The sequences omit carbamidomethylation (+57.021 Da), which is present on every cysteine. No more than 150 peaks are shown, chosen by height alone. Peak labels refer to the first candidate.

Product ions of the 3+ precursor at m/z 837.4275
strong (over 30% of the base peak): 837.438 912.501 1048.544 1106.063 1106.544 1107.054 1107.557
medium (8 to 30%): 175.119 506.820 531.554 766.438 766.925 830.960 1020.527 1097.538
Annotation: 175.119 is y1 +R, 506.820 is y9++, 766.438 is y14++, 830.960 is y15++ +Q[Deamidated], 912.501 is y16++ +Y, 1020.527 is y18++ +SE, 1106.063 is y20++ +NG, 837.438 is precursor+++
Best match: LWNGSEYQ[Deamidated]LGSFDRPAVTLTVR [favoured, 70%]; else LWN[Deamidated]GSEYQLGSFDRPAVTLTVR [outside chance, 15%]
The fragments leave the site open.
Protein match: Cyclopropane-fatty-acyl-phospholipid synthase (cfa, Q1LK06) | Protein positions: 30-51 | Species: Cupriavidus metallidurans | Observed mass: 2509.261 Da

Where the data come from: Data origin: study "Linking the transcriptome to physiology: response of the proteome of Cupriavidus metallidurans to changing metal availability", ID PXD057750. This sample is of Cupriavidus metallidurans CH34 origin. Sample details: medium: Tris-buffered mineral salt medium with sodium gluconate. The protease here was trypsin. Spectra from Orbitrap Exploris 480, fragmentation method HCD.